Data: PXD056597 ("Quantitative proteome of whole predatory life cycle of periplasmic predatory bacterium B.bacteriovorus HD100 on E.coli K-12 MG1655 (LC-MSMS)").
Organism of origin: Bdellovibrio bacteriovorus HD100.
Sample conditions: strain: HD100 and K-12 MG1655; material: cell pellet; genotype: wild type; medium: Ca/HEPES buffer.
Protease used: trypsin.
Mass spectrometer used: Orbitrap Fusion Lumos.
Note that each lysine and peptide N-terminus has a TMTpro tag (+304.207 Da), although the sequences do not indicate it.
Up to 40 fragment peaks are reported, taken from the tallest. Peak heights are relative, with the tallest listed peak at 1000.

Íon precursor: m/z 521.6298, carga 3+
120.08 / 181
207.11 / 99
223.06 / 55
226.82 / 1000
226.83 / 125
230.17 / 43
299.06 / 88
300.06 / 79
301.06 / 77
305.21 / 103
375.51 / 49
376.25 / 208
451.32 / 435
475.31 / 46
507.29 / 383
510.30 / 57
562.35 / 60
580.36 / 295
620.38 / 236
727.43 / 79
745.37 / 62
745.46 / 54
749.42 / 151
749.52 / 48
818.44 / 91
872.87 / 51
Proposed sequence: AMLESFEK (high, 99%)
Calculated mass: 1561.8671 Da
Precursor error: +0.3 ppm
Matched intensity: 53%
Cleavages seen: 7 of 7
From protein: TIGR03545 family protein (Bd2946, Q6MJ40)
Taxon: Bdellovibrio bacteriovorus
Neutral mass: 1561.868 Da
Order not shown by the fragments: none
Peak annotations:
120.08 / 181 "imm(F)"
207.11 / 99 "?"
223.06 / 55 "?"
226.82 / 1000 "?"
226.83 / 125 "?"
230.17 / 43 "?"
299.06 / 88 "?"
300.06 / 79 "?"
301.06 / 77 "?"
305.21 / 103 "tag ion"
375.51 / 49 "?"
376.25 / 208 "b1"
451.32 / 435 "y1"
475.31 / 46 "?"
507.29 / 383 "b2"
510.30 / 57 "?"
562.35 / 60 "y2-H2O"
580.36 / 295 "y2"
620.38 / 236 "b3"
727.43 / 79 "y3"
745.37 / 62 "?"
745.46 / 54 "?"
749.42 / 151 "b4"
749.52 / 48 "?"
818.44 / 91 "b5-H2O"
872.87 / 51 "?"